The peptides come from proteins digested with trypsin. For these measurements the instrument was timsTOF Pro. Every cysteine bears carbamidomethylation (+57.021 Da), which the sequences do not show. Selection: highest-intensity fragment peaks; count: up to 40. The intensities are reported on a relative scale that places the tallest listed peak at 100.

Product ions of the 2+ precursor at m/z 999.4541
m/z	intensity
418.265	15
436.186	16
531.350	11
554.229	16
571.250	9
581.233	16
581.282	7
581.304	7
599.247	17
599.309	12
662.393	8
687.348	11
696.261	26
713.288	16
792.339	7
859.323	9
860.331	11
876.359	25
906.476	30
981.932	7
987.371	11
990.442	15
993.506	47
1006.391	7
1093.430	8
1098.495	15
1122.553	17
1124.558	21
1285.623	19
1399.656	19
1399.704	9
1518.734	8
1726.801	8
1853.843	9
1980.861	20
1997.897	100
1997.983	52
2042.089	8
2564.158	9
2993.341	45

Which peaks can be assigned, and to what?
{"prec+": 1997.90, "y9+": 993.51, "y8+": 906.48, "b6-NH3+": 696.26, "b7+": 876.36, "y12+": 1399.66, "y11+": 1285.62, "y10+": 1122.55, "b5+": 599.25, "b4+": 436.19, "b5-H2O+": 581.23, "b6+": 713.29, "y4+": 418.27, "prec-H2O++": 990.44, "y5+": 531.35, "b8-H2O+": 987.37, "b7-NH3+": 859.32, "y15+": 1853.84, "a5+": 571.25, "y6+": 662.39}

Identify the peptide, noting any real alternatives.
GSQYYNYESPM(+15.99)MLALSK [probable]